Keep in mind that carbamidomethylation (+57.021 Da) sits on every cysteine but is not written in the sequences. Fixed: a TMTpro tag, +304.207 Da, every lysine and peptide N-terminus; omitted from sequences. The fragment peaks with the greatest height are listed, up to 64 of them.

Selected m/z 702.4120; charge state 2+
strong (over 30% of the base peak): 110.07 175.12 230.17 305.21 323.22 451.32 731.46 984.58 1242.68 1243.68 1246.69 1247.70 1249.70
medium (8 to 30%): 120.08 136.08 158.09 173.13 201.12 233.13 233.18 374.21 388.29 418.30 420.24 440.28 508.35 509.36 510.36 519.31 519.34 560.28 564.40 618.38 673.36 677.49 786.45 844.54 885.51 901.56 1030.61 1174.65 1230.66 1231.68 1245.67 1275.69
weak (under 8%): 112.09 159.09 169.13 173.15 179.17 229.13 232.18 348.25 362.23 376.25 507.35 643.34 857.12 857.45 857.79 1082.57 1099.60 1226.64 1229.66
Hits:
- DVVLIGEQAR | almost certain
Mods: only the fixed ones
Molecular formula: C55[13C]7H107N15[15N]2O19
Calculated monoisotopic mass: 1402.8105 Da
From protein: Guanylate cyclase soluble subunit alpha-1 (GUCY1A1, Q02108)
Order not fixed by the main ion series: G6-E7, Q8-A9
Peak annotations: 112.09 (imm. R-17); 158.09 (y1-17); 175.12 (y1); 229.13 (y2-17); 305.21 (tag ion); 374.21 (y3); 420.24 (b1); 519.31 (b2); 560.28 (y5); 618.38 (b3); 673.36 (y6); 731.46 (b4); 786.45 (y7); 844.54 (b5); 885.51 (y8); 984.58 (y9); 1030.61 (b7)

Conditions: The sample under study is from Homo sapiens. enzyme=trypsin. Fragmentation by HCD; spectra measured on Orbitrap Exploris 480.